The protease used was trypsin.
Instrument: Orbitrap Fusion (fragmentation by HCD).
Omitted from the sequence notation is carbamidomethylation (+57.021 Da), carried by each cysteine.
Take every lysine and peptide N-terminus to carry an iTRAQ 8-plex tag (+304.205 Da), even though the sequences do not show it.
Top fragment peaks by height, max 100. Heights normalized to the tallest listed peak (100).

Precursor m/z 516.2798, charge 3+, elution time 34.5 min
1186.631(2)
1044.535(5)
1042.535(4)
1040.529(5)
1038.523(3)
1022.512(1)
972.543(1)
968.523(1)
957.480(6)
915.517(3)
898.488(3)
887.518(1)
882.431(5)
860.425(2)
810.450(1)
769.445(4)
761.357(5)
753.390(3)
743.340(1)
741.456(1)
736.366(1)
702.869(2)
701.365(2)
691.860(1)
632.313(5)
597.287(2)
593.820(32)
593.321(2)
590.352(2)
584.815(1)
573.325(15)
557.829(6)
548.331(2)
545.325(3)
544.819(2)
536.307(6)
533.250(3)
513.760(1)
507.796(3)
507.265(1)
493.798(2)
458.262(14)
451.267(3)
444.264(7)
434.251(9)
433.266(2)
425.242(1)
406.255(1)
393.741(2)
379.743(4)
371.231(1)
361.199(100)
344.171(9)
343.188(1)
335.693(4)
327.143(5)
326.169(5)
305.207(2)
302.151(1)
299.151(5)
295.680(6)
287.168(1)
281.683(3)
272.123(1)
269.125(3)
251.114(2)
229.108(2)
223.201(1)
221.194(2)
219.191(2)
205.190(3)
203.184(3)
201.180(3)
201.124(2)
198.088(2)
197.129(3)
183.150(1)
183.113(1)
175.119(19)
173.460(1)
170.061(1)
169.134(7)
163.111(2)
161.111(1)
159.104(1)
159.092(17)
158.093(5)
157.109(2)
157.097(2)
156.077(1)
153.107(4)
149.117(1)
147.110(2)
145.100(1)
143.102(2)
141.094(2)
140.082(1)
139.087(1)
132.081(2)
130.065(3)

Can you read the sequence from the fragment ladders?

Taking the precursor at m/z 516.2798 with its charge of 3+, we get a neutral mass of 1545.818 Da.

y ladder, starting at 19.018 for water plus a proton, read from the C-terminus:
y1 175.119: +156.101 = R
y2 361.199: +186.080 = W
y4 533.250: +172.051 = perhaps D + G (order unknown)
y5 632.313: +99.063 = V
y6 761.357: +129.044 = E
y7 860.425: +99.068 = V
y8 957.480: +97.055 = P
From the final y ion to the full peptide (MH+): 589.34 = perhaps E + R, or V + W, after taking off the terminal +304.21 (order unknown)

b-ion series, N-terminus onward, starting at 1.007 (a proton):
b1 434.251: +433.244 = E with the terminal +304.21
b2 590.352: +156.101 = R
b? 915.517: +325.165 = a gap of unknown composition
b? 1186.631: +271.114 = perhaps D + R (order unknown)
Last b ion to MH+ minus water: 342.18 = perhaps R + W (order unknown)

These steps get as far as ERPVEV<172.051>WR, leaving the gaps open.

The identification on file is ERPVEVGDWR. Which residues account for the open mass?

The gap of 172.051 is GD, calculated 172.048.
Whole peptide: calculated 1545.821 Da, measured 1545.818.

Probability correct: 99%
Assignments: internal VG = 157.097 | y1-18 = 157.109 | y1-17 = 158.093 | immonium W = 159.092 | internal PV-28 = 169.134 | y1 = 175.119 | internal PV = 197.129 | internal VGD = 272.123 | b2-17^2 = 287.168 | b2^2 = 295.680 | internal PVE = 326.169 | b3-17^2 = 335.693 | y2-18 = 343.188 | y2-17 = 344.171 | y2 = 361.199 | b4^2 = 393.741 | a1 = 406.255 | b1 = 434.251 | b5^2 = 458.262 | b6^2 = 507.796 | y4 = 533.250 | b7^2 = 536.307 | b2-17 = 573.325 | b8-18^2 = 584.815 | b2 = 590.352 | b8^2 = 593.820 | internal PVEVGD = 597.287 | y5 = 632.313 | y6-18 = 743.340 | y6 = 761.357 | b4-17 = 769.445 | y7 = 860.425 | a5 = 887.518 | b5-17 = 898.488 | b5 = 915.517 | y8 = 957.480 | b8 = 1186.631